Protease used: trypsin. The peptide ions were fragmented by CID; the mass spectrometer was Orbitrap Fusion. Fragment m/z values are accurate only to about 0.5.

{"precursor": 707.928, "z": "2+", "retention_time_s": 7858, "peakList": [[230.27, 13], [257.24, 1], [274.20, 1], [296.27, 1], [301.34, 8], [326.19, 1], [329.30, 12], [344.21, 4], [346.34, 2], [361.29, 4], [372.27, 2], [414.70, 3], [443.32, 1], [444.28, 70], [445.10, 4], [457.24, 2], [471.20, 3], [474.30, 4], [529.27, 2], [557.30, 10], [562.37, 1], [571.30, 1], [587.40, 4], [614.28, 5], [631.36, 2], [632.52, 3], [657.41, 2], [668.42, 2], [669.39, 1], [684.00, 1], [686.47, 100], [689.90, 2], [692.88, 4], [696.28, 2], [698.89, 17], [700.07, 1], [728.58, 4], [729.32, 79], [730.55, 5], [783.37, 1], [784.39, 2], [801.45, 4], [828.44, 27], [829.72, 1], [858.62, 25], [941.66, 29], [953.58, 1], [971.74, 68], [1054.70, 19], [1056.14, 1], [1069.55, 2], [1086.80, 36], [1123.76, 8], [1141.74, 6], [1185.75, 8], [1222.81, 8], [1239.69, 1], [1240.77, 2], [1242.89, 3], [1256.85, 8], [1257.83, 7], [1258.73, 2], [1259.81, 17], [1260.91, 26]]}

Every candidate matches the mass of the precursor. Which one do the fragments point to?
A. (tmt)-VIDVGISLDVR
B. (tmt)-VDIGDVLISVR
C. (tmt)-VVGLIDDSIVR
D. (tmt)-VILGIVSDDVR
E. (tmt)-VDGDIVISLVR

It is B, (tmt)-VDIGDVLISVR.

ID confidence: almost certain, 99%
Annotated peaks: 301.34 a1 | 329.30 b1 | 344.21 y3-NH3 | 361.29 y3 | 444.28 b2 | 445.10 b2 M+1 | 457.24 y4-NH3 | 474.30 y4 | 529.27 a3 | 557.30 b3 | 587.40 y5 | 614.28 b4 | 686.47 y6 | 698.89 prec-H2O++ | 729.32 b5 | 801.45 y7 | 828.44 b6 | 858.62 y8 | 941.66 b7 | 971.74 y9 | 1054.70 b8 | 1069.55 y10-NH3 | 1086.80 y10 | 1123.76 b9-H2O | 1141.74 b9 | 1222.81 b10-H2O